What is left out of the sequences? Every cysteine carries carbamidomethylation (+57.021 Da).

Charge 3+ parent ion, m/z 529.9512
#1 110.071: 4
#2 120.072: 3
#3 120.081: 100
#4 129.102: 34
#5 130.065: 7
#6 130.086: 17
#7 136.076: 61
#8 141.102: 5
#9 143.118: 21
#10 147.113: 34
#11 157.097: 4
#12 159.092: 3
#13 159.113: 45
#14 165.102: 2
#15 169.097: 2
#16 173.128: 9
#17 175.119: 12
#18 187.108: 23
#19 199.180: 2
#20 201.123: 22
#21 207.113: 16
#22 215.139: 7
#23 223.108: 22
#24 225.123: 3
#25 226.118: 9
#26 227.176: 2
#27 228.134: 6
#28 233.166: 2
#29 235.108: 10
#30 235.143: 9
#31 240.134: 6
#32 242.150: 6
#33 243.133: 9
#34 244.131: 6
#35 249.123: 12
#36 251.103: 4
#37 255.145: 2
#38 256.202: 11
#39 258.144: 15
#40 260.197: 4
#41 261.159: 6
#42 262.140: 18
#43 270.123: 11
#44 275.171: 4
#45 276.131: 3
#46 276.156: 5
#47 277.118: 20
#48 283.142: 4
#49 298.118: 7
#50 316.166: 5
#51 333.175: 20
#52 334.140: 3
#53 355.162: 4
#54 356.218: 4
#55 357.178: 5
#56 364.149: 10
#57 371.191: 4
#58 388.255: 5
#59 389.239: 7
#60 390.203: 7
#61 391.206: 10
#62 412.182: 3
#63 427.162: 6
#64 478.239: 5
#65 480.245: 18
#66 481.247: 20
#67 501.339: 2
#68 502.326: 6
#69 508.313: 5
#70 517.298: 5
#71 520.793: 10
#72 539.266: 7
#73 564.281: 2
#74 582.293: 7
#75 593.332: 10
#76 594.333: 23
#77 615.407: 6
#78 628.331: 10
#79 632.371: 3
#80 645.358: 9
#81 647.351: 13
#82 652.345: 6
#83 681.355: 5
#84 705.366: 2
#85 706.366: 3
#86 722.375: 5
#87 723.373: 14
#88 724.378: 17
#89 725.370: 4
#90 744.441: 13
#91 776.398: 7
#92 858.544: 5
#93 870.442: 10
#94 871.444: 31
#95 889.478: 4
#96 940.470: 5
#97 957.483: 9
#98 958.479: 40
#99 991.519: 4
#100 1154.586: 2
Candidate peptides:
1. GPQEVAVYVQELQK	99%
Modifications: none | Precursor error: +0.8 ppm | Explained intensity: 20% | Cleavages seen: 9 of 13 | Stretches of unproven order: G1-Q3, V5-A6, Y8-V9
Fragment assignments: y(1)-18 = 129.102 | y(1)-17 = 130.086 | imm. Y = 136.076 | y(1) = 147.113 | a(3) = 255.145 | y(2)-17 = 258.144 | y(2) = 275.171 | b(3) = 283.142 | y(3) = 388.255 | b(4) = 412.182 | y(4) = 517.298 | b(6)-18 = 564.281 | b(6) = 582.293 | y(5)-17 = 628.331 | y(5) = 645.358 | b(7) = 681.355 | y(7)-18 = 889.478

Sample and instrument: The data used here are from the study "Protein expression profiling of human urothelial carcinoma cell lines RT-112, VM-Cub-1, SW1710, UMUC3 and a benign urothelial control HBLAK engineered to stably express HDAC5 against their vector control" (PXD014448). Sample from Homo sapiens. The sample: strain: RT-112; material: cultured cells; genotype: empty vector control; health: urothelial carcinoma; medium: DMEM GlutaMAX with 10% fetal calf serum. For digestion, trypsin was used. Instrument and fragmentation method: Q Exactive, HCD.